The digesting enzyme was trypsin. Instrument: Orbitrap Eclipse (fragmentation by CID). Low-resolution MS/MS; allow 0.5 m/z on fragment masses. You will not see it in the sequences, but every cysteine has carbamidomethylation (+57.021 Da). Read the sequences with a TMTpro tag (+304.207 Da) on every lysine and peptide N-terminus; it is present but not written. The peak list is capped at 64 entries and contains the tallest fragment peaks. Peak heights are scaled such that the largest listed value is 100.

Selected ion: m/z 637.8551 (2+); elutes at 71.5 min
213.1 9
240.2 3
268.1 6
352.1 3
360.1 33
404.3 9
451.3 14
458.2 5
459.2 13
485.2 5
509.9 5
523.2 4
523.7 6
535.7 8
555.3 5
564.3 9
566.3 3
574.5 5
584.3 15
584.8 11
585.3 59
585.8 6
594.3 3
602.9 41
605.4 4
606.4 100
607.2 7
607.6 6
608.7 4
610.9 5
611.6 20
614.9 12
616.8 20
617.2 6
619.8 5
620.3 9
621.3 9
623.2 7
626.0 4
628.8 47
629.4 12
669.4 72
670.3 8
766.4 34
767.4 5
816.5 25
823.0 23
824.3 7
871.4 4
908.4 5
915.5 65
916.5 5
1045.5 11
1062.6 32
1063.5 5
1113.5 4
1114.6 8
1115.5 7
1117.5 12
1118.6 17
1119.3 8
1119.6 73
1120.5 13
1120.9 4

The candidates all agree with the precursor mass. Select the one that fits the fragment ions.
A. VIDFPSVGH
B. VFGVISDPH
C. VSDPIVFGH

VSDPIVFGH, labeled C.

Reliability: 99%
Peak labels: 213.1: y(2) | 360.1: y(3) | 404.3: b(1) | 459.2: y(4) | 606.4: b(3) | 607.2: b(3)+i | 628.8: precursor-H2O^2 | 669.4: y(6) | 670.3: y(6)+i | 816.5: b(5) | 871.4: y(8) | 915.5: b(6) | 916.5: b(6)+i | 1062.6: b(7) | 1063.5: b(7)+i | 1119.6: b(8) | 1120.5: b(8)+i